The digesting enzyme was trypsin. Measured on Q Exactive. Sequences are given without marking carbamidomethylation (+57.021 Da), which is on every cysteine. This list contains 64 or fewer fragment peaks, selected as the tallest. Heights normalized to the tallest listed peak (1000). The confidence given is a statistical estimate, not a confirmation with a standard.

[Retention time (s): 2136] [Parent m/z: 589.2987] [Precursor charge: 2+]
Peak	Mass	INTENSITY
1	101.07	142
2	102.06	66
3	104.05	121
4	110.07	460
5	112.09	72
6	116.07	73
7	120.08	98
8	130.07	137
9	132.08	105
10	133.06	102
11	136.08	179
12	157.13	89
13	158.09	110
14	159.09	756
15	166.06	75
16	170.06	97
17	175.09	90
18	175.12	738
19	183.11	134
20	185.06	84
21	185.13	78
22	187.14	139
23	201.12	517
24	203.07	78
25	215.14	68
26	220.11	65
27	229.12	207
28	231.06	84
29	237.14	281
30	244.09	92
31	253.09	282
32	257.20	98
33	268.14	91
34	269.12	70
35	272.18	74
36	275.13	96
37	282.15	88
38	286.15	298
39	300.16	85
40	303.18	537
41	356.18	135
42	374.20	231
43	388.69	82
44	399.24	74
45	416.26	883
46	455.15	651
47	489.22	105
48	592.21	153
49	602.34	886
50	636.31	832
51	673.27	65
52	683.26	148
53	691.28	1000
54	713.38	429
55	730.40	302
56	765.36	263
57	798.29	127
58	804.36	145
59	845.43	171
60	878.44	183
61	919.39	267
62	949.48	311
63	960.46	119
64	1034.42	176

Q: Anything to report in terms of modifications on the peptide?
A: No.

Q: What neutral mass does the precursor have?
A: 1176.583 Da, i.e. (m/z − 1.00728) × 2.

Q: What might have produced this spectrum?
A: EVALEPNSYR
Probability correct: 99%

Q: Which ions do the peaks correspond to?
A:
175.12 y1
636.31 y5
765.36 y6
878.44 y7
949.48 y8
229.12 b2
300.16 b3
158.09 y1-NH3
282.15 b3-H2O
102.06 a1
201.12 a2
112.09 Imm-R-NH3
136.08 Imm-Y
Another precursor seems to contribute: VHHDSDLDDQWIQR [z=3] - b2 237.14, y2 303.18, b3 374.20, y3 416.26, b4 489.22, y4 602.34, b6 691.28, y5 730.40, y6 845.43, b8 919.39, y7 960.46, b9 1034.42